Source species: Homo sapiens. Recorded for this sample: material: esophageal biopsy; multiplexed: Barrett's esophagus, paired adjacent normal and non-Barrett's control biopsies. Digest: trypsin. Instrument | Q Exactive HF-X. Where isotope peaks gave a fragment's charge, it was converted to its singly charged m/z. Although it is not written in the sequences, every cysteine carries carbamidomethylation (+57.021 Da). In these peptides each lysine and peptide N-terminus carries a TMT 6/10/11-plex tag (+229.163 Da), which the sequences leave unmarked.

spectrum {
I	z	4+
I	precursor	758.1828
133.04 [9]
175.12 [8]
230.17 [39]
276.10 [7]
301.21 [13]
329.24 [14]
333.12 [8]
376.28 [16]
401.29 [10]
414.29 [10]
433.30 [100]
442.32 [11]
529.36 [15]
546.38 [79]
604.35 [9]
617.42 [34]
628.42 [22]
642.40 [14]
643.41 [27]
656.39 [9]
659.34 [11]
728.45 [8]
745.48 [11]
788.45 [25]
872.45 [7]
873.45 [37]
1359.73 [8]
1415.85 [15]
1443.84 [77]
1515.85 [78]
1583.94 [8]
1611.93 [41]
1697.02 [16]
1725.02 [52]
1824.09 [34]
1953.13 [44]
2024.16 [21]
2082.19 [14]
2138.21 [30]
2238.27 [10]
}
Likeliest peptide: VLSVCPSNKPAIVEAGGM[Oxidation]QALGK, high
Modified residues: oxidation on M18
Elemental formula: C124[13C]12H232N31[15N]3O38S2
Precursor mass error: -0.0 ppm
Explained intensity: 74%
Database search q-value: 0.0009
Source protein: Junction plakoglobin (JUP, P14923)
Residues: 337-359
Taxon: Homo sapiens
Precursor neutral mass: 3028.702 Da
Order taken from the database: P6-K9, P10-A11
Ions assigned:
433.30: y(2)
546.38: y(3)
1443.84: b(9)
1725.02: b(12)
1953.13: b(14)
1611.93: b(11)
230.17: tag ion
1824.09: b(13)
617.42: y(4)
2138.21: b(17)
788.45: b(5)
628.42: b(4)
2024.16: b(15)
376.28: y(1)
1697.02: a(12)
1415.85: a(9)
529.36: b(3)
329.24: b(1)
745.48: y(5)
442.32: b(2)
133.04: immonium C(cam)
656.39: PSNK internal
1583.94: a(11)
728.45: y(5)-NH3
333.12: GM[Oxidation]Q internal
276.10: M[Oxidation]Q internal